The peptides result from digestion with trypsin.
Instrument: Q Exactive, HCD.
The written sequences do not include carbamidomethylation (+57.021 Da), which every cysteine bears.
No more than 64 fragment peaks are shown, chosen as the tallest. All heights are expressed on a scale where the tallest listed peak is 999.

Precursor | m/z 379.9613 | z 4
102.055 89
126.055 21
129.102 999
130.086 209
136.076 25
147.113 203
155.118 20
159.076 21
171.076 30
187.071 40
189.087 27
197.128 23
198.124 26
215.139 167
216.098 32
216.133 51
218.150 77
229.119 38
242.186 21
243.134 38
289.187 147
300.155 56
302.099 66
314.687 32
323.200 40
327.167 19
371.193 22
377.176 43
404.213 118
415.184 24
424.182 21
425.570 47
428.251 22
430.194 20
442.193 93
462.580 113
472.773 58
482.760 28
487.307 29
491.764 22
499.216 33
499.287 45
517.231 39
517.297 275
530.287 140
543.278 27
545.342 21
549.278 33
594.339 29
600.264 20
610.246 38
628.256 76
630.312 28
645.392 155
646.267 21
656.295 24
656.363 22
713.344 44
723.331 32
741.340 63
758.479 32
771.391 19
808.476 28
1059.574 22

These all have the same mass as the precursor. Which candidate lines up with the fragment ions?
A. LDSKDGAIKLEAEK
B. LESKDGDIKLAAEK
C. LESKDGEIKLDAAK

Answer C: LESKDGEIKLDAAK. Count the b and y ions that match: 2 for A, 8 for B and 15 for C.

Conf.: confident
Ions assigned:
y1 147.113
y2 218.150
y3 289.187
y4 404.213
y5 517.297
y6 645.392
y6 2+ 323.200
y7 758.479
y9 2+ 472.773
y10 1059.574
y10 2+ 530.287
y11 2+ 594.339
y12 3+ 425.570
b2 243.134
b6 630.312
y1-H2O 129.102
y1-NH3 130.086
y5-H2O 499.287
y6-NH3 2+ 314.687
b7-H2O 741.340
b9-H2O 2+ 491.764
a2 215.139
internal GE-CO 159.076
internal GE 187.071
internal SK-H2O 198.124
internal SK 216.133
internal LD 229.119
internal IK 242.186
internal GEI 300.155
internal DGE 302.099
internal LDAA 371.193
internal DGEI 415.184
internal GEIK 428.251
internal KDGE 430.194
imm. E 102.055